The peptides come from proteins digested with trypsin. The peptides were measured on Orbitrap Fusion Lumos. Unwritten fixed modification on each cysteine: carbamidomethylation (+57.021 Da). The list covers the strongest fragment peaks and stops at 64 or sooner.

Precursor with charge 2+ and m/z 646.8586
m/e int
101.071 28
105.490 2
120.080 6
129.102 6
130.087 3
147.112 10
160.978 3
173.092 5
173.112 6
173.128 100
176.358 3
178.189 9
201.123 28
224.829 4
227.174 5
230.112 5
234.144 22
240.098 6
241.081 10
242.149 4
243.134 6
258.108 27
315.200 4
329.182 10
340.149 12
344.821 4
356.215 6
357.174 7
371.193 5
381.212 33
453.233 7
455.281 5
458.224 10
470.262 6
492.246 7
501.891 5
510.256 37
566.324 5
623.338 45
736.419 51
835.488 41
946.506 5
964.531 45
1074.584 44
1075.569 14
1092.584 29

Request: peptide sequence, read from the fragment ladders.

The neutral mass of the precursor (m/z 646.8586, 2+) is 1291.703 Da.

y ladder from the C-terminus, baseline water + proton = 19.018:
y1 147.112: +128.094 = K
y2 234.144: +87.032 = S
y3 381.212: +147.068 = F
y4 510.256: +129.044 = E
y5 623.338: +113.082 = L/I
y6 736.419: +113.081 = L/I
y7 835.488: +99.069 = V
y8 964.531: +129.043 = E
y9 1092.584: +128.053 = Q
From the final y ion to the full peptide (MH+): 200.13 = perhaps L/I + S, or T + V (order unknown)

With a proton (1.007) as the starting point, the b ladder from the N-terminus reads:
b2 201.123: +200.116 = perhaps L/I + S, or T + V (order unknown)
b3 329.182: +128.059 = Q
b4 458.224: +129.042 = E

So far the sequence reads [200.116]QEVLLEFSK, with masses in place of the unread parts. Leu and Ile weigh the same, so both are written L.

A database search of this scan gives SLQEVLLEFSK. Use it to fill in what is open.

Gap 200.116 -> SL (200.116)
The peptide's calculated mass is 1291.702 Da.

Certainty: 0.99
Peaks accounted for:
ion	m/z
y1 +K	147.112
y2 +S	234.144
y3 +F	381.212
y4 +E	510.256
y5 +L	623.338
y6 +L	736.419
y7 +V	835.488
y8 +E	964.531
y9 +Q	1092.584
b2 +SL	201.123
b3 +Q	329.182
b4 +E	458.224
y1-H2O	129.102
y1-NH3	130.087
y4-H2O	492.246
y9-H2O	1074.584
y9-NH3	1075.569
a2	173.128
internal LL	227.174
internal QE-CO	230.112
internal QE-H2O	240.098
internal LQ	242.149
internal LE	243.134
internal QE	258.108
internal LLE	356.215
internal QEV	357.174
internal LQE	371.193
internal EVLL	455.281
internal LQEV	470.262
imm(Q)	101.071
imm(F)	120.080